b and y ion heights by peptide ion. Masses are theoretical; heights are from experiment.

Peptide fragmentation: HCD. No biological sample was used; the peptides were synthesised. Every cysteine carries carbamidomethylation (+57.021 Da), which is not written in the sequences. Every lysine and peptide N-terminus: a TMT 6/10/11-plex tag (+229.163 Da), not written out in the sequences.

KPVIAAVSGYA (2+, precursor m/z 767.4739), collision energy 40
253.118 ... 8 y2
484.339 ... 100 b5^2
519.857 ... 82 b6^2
569.392 ... 16 b7^2
587.428 ... 30 b1
612.908 ... 6 b8^2
641.418 ... 2 b9^2
684.481 ... 2 b2
783.549 ... 7 b3
896.633 ... 8 b4
967.670 ... 10 b5
1038.708 ... 9 b6
1137.776 ... 2 b7

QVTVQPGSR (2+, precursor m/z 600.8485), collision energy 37
175.119 ... 61 y1
358.229 ... 79 b1
416.225 ... 38 y4
457.297 ... 35 b2
544.284 ... 15 y5
558.345 ... 44 b3
643.352 ... 15 y6
657.413 ... 51 b4
744.400 ... 50 y7
785.472 ... 100 b5
843.468 ... 68 y8
1026.578 ... 18 b8

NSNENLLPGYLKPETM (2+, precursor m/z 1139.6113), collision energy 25
344.213 ... 4 b1
431.245 ... 2 b2
477.201 ... 6 y4
545.288 ... 2 b3
674.331 ... 7 b4
834.459 ... 12 y5
901.514 ... 100 b12^2
947.543 ... 4 y6
1014.542 ... 84 b7
1065.086 ... 11 b15^2
1110.607 ... 2 y7
1111.594 ... 3 b8
1167.628 ... 2 y8
1168.616 ... 2 b9
1264.681 ... 41 y9
1331.679 ... 2 b10
1377.765 ... 6 y10
1444.763 ... 3 b11

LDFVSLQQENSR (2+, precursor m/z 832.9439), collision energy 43
175.119 ... 27 y1
262.151 ... 8 y2
343.254 ... 23 b1
376.194 ... 24 y3
458.281 ... 100 b2
505.237 ... 5 y4
605.350 ... 41 b3
633.295 ... 5 y5
704.418 ... 28 b4
761.354 ... 4 y6
791.450 ... 30 b5
874.438 ... 4 y7
904.534 ... 7 b6
961.470 ... 9 y8
1032.593 ... 4 b7
1060.538 ... 5 y9
1207.607 ... 14 y10
1322.634 ... 5 y11
1490.769 ... 1 b11

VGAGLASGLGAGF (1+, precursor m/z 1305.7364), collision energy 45
166.086 ... 8 y1
223.108 ... 7 y2
329.239 ... 51 b1
386.260 ... 72 b2
457.297 ... 75 b3
514.319 ... 100 b4
627.403 ... 28 b5
698.440 ... 11 b6
785.472 ... 7 b7
842.493 ... 4 b8
955.577 ... 2 b9

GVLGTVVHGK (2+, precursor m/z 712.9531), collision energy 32
287.192 ... 19 b1
376.276 ... 86 y1
386.260 ... 69 b2
433.297 ... 100 y2
499.344 ... 48 b3
556.366 ... 31 b4
570.356 ... 96 y3
657.413 ... 41 b5
669.424 ... 61 y4
756.482 ... 64 b6
768.493 ... 20 y5
855.550 ... 69 b7
869.541 ... 11 y6
926.562 ... 57 y7
992.609 ... 30 b8
1039.646 ... 30 y8
1049.630 ... 12 b9

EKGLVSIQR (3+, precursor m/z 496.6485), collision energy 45
175.119 ... 100 y1
303.178 ... 12 y2
358.227 ... 2 y6^2
358.739 ... 6 b2^2
359.213 ... 20 b1
387.250 ... 41 b3^2
416.262 ... 7 y3
443.792 ... 93 b4^2
493.326 ... 54 b5^2
503.294 ... 21 y4
536.842 ... 37 b6^2
565.366 ... 8 y8^2
593.384 ... 2 b7^2
602.362 ... 15 y5
657.413 ... 9 b8^2
715.446 ... 7 y6
716.471 ... 4 b2
772.468 ... 21 y7
773.492 ... 12 b3
886.576 ... 8 b4
985.645 ... 4 b5
1072.677 ... 3 b6

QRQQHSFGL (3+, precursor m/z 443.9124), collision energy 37
120.081 ... 82 imm. F
132.102 ... 31 y1
189.123 ... 21 y2
257.669 ... 5 b2^2
321.698 ... 7 b3^2
336.192 ... 2 y3
358.229 ... 4 b1
385.727 ... 48 b4^2
423.224 ... 3 y4
454.257 ... 100 b5^2
497.773 ... 69 b6^2
514.330 ... 4 b2
571.307 ... 11 b7^2
599.818 ... 17 b8^2
642.388 ... 2 b3
770.447 ... 10 b4

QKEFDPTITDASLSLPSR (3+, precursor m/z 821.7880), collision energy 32
175.119 ... 2 y1
358.229 ... 2 b1
359.204 ... 3 y3
422.768 ... 5 b3^2
472.288 ... 1 y4
496.302 ... 3 b4^2
553.816 ... 100 b5^2
559.320 ... 3 y5
602.342 ... 2 b6^2
630.843 ... 2 y12^2
652.866 ... 9 b7^2
672.404 ... 2 y6
709.408 ... 4 b8^2
759.436 ... 3 y7
759.932 ... 2 b9^2
817.445 ... 6 b10^2
830.473 ... 8 y8
852.964 ... 2 b11^2
896.480 ... 2 b12^2
945.500 ... 3 y9
1046.548 ... 6 y10
1106.625 ... 3 b5
1159.632 ... 2 y11
1357.732 ... 16 y13

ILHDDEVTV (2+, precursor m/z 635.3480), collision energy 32
110.071 ... 1 imm. H
219.134 ... 11 y2
343.254 ... 2 b1
354.716 ... 6 b4^2
412.229 ... 38 b5^2
456.338 ... 6 b2
476.750 ... 100 b6^2
526.285 ... 20 b7^2
576.809 ... 4 b8^2
593.397 ... 4 b3
708.424 ... 2 b4
823.451 ... 2 b5
952.494 ... 5 b6
1051.562 ... 2 b7